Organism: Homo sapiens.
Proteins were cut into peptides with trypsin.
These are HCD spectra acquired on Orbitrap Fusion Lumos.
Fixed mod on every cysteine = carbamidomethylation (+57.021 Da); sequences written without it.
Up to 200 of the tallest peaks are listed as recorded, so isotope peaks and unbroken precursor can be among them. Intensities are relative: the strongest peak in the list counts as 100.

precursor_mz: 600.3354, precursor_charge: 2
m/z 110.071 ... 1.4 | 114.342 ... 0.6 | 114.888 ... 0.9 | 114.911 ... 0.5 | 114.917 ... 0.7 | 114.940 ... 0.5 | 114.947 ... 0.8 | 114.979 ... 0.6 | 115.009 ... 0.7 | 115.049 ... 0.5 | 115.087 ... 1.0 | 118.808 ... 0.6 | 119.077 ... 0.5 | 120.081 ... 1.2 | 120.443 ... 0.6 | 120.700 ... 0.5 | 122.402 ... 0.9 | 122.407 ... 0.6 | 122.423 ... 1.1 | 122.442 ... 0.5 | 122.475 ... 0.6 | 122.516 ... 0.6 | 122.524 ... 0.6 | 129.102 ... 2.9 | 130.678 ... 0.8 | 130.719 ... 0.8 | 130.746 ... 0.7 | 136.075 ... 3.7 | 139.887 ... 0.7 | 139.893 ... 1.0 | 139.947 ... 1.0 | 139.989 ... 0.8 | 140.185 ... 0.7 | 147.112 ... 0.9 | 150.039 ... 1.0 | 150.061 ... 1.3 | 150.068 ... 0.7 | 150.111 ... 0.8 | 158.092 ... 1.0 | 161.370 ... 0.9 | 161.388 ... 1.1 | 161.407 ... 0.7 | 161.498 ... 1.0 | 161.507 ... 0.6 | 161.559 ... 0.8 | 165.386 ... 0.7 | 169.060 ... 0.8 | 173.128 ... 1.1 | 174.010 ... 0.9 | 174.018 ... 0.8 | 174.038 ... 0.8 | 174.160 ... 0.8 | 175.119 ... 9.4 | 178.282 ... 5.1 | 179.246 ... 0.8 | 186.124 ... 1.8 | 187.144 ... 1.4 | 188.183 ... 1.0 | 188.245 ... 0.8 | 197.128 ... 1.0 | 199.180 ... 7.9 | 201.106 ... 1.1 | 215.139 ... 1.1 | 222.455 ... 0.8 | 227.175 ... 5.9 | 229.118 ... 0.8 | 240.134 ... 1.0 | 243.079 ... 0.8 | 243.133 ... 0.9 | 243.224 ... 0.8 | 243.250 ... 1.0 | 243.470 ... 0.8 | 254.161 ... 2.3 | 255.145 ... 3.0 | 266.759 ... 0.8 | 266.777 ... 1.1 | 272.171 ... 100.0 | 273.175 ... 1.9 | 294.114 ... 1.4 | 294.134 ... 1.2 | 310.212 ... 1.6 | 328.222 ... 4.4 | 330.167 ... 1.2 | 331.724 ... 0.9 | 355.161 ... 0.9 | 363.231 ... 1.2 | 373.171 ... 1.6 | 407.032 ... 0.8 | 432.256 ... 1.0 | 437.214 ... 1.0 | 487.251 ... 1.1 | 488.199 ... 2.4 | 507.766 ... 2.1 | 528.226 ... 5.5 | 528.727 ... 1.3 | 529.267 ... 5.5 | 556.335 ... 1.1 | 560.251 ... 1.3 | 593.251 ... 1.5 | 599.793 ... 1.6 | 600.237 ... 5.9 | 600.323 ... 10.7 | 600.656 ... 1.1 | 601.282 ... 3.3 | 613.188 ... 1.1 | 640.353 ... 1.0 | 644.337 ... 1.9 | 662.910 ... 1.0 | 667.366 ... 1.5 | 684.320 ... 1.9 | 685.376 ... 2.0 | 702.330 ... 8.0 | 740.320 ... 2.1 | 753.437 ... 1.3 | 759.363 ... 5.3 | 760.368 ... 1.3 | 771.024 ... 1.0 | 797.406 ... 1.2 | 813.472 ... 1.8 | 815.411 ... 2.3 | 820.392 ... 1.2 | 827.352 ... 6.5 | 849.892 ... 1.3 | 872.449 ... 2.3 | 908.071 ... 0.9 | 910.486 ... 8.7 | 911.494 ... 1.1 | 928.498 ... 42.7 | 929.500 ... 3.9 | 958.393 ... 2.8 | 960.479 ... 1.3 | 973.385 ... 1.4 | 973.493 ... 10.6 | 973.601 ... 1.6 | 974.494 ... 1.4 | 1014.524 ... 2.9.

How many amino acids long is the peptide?
Residue count: 10.

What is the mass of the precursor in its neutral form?
1198.656 Da [(m/z − 1.00728) × 2].

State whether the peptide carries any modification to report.
Negative.

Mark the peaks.
175.119 is y1; 272.171 is y2; 644.337 is y5; 759.363 is y6; 872.449 is y7; 973.493 is y8; 487.251 is y8^2; 227.175 is b2; 328.222 is b3; 556.335 is b5; 685.376 is b6; 813.472 is b7; 928.498 is b8; 158.092 is y1-17; 254.161 is y2-18; 255.145 is y2-17; 310.212 is b3-18; 667.366 is b6-18; 910.486 is b8-18; 199.180 is a2; 187.144 is internal LT-28; 197.128 is internal LT-18; 215.139 is internal LT; 229.118 is internal LD; 330.167 is internal TLD; 355.161 is internal DEK-18; 373.171 is internal DEK; 488.199 is internal DEKD; 273.175 is y2 M+1; 760.368 is y6 M+1; 911.494 is b8-18 M+1; 929.500 is b8 M+1; 974.494 is y8 M+1

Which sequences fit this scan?
LLTLDEKDPR, firm, 99%

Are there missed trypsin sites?
The peptide has 1, after K7.